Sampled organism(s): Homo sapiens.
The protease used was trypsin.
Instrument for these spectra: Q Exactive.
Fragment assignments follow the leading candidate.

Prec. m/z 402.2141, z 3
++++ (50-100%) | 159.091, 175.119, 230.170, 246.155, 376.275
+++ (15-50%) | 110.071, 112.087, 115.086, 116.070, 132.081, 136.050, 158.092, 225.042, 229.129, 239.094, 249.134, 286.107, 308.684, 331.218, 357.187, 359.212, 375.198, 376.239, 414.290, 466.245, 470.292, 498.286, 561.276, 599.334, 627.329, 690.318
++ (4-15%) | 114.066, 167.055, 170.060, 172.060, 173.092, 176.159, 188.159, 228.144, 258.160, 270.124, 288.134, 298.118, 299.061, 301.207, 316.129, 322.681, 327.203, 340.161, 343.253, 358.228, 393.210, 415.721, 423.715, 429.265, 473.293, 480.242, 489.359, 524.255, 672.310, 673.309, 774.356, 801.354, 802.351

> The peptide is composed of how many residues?
A total of 7 residues.

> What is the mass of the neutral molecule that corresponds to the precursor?
It is 1203.620 Da, since (m/z − 1.00728) × 3 gives that value.

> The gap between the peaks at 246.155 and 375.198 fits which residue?
A residue mass of 129.043, that of glutamate (E), matches the observed gap of 129.043.

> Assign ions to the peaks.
[(175.119, "y1"), (246.155, "y2"), (375.198, "y3"), (561.276, "y4"), (690.318, "y5"), (423.715, "y6^2+"), (359.212, "b1"), (258.160, "b2^2+"), (322.681, "b3^2+"), (415.721, "b4^2+"), (480.242, "b5^2+"), (158.092, "y1-NH3"), (228.144, "y2-H2O"), (229.129, "y2-NH3"), (357.187, "y3-H2O"), (672.310, "y5-H2O"), (498.286, "b2-NH3"), (627.329, "b3-NH3"), (331.218, "a1"), (288.134, "int. EW-CO"), (298.118, "int. EW-H2O"), (316.129, "int. EW"), (112.087, "imm(R-NH3)"), (159.091, "imm(W)"), (230.170, "tag ion")]

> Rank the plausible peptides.
[+229.1629]-EREWEAR
P(correct): 99%
Lower-ranked matches: none

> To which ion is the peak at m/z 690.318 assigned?
The peak at m/z 690.318 belongs to y5, i.e. the last 5 residues (EWEAR), charge 1+.